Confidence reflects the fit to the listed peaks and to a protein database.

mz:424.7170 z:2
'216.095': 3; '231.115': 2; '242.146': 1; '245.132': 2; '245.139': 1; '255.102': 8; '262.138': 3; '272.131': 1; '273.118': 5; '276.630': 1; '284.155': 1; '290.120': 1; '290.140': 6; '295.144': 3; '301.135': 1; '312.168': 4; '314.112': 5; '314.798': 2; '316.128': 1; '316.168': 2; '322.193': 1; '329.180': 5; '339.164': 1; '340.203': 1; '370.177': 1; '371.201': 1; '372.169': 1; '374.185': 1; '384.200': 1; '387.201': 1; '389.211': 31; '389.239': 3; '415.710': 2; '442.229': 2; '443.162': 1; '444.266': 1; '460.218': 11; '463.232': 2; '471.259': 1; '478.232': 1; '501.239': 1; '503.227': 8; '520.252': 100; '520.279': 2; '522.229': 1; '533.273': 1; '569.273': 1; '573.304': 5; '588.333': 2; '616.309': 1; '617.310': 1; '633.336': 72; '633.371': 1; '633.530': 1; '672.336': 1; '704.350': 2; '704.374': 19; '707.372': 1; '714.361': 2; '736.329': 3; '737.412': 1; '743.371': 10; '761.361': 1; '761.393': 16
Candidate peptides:
* SGALMVDR	99%
Theoretical neutral mass: 847.4222 Da
Matched intensity: 78%
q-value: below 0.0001
From protein: Inorganic pyrophosphatase (ppa, Q9AC20)
Observed mass: 847.419 Da
Cleavage: one end was not made by the enzyme
Order not fixed by the main ion series: D7-R8
Peaks accounted for: y4+ 520.252, y5+ 633.336, y3+ 389.211, y6+ 704.374, y7+ 761.393, b5+ 460.218, y7-H2O+ 743.371, y4-NH3+ 503.227, y2+ 290.140, y2-NH3+ 273.118, b4+ 329.180, b3+ 216.095, LM internal 245.132, MV internal 231.115, ALM internal 316.168, precursor-H2O++ 415.710, y5-NH3+ 616.309, y3-H2O+ 371.201, y2-H2O+ 272.131

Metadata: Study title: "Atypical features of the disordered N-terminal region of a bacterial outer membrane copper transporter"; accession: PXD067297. The sample was prepared from Caulobacter vibrioides NA1000. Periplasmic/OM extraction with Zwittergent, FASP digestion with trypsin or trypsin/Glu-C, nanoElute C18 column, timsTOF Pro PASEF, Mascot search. Protease for the digest: trypsin. The measurements were made on timsTOF Pro.